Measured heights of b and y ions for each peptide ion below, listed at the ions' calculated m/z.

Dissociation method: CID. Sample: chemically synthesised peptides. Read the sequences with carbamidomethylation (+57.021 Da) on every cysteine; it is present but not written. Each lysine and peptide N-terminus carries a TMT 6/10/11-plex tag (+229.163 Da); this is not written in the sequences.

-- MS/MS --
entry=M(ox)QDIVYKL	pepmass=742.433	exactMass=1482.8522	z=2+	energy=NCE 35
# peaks
377.206,60 b1; 489.360,160 y2; 490.305,30 y6++; 505.264,60 b2
620.291,660 b3; 652.423,290 y3; 676.886,730 b7++; 733.375,340 b4
751.492,190 y4; 832.444,120 b5; 864.576,1000 y5; 979.603,100 y6
995.507,70 b6; 1107.661,150 y7

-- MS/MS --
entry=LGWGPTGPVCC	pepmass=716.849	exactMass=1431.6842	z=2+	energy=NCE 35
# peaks
339.079,610 y2; 343.254,110 b1; 400.276,40 b2; 438.148,10 y3
535.200,290 y4; 586.355,610 b3; 592.222,490 y5; 643.377,280 b4
693.269,70 y6; 740.429,20 b5; 790.322,170 y7; 841.477,510 b6
847.344,490 y8; 898.498,380 b7; 995.551,10 b8; 1033.423,40 y9
1090.444,130 y10; 1094.620,1000 b9; 1254.650,250 b10

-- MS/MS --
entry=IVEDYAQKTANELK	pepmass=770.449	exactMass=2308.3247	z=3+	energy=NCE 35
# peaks
343.254,150 b1; 376.276,120 y1; 442.323,80 b2; 489.360,190 y2
571.365,120 b3; 618.402,70 y3; 631.398,110 y7++; 686.392,580 b4
695.427,120 y8++; 703.408,270 b8++; 730.945,130 y9++; 732.445,190 y4
753.932,110 b9++; 789.451,70 b10++; 803.482,200 y5; 812.477,1000 y10++
846.472,200 b11++; 849.456,60 b5; 869.991,220 y11++; 904.530,140 y6
910.993,180 b12++; 920.493,70 b6; 934.512,120 y12++; 967.535,180 b13++
984.046,640 y13++; 1048.551,50 b7; 1261.788,20 y7

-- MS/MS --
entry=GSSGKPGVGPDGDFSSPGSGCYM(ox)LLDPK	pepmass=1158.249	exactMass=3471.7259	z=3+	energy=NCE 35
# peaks
376.276,91 y1; 473.328,758 y2; 515.308,61 b7++; 564.843,121 b8++
588.355,61 y3; 593.353,61 b9++; 699.393,515 b11++; 701.440,61 y4
743.368,30 y11++; 785.417,394 b13++; 791.894,182 y12++; 814.524,61 y5
835.410,91 y13++; 858.951,91 b14++; 875.535,91 b5; 902.468,61 b15++
945.984,121 b16++; 952.460,30 y15++; 961.559,91 y6; 972.588,61 b6
994.510,61 b17++; 1009.974,61 y16++; 1023.021,91 b18++; 1029.609,61 b7
1038.484,61 y17++; 1066.537,91 b19++; 1095.047,364 b20++; 1095.998,121 y18++
1124.622,151 y7; 1128.678,333 b8; 1144.524,30 y19++; 1173.035,61 y20++
1175.063,91 b21++; 1185.699,91 b9; 1256.594,61 b22++; 1284.653,61 y8
1299.606,61 y23++; 1330.112,61 b23++; 1341.674,61 y9; 1386.654,91 b24++
1397.779,151 b11; 1428.706,61 y10; 1443.196,91 b25++; 1454.800,30 b12
1500.710,1000 b26++; 1549.236,30 b27++; 1550.262,61 y26++; 1569.827,576 b13
1582.781,121 y12; 1593.778,61 y27++; 1669.813,30 y13; 1716.896,61 b14
1803.928,61 b15; 1890.960,91 b16; 1903.913,61 y15

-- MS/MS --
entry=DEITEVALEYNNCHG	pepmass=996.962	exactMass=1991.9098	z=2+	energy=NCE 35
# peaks
345.197,300 b1; 373.129,70 y3; 447.164,20 y7++; 474.240,230 b2
487.172,50 y4; 503.706,30 y8++; 539.225,30 y9++; 587.324,190 b3
588.759,80 y10++; 601.215,140 y5; 653.280,40 y11++; 688.371,160 b4
703.804,100 y12++; 760.346,50 y13++; 764.278,500 y6; 817.414,630 b5
824.867,100 y14++; 893.321,380 y7; 916.482,1000 b6; 959.446,610 b14++
987.520,510 b7; 1006.405,90 y8; 1077.442,590 y9; 1100.604,580 b8
1176.510,190 y10; 1229.646,750 b9; 1305.553,80 y11; 1392.710,190 b10
1406.600,150 y12; 1506.753,130 b11; 1519.685,70 y13; 1620.795,110 b12
1648.727,60 y14; 1780.826,170 b13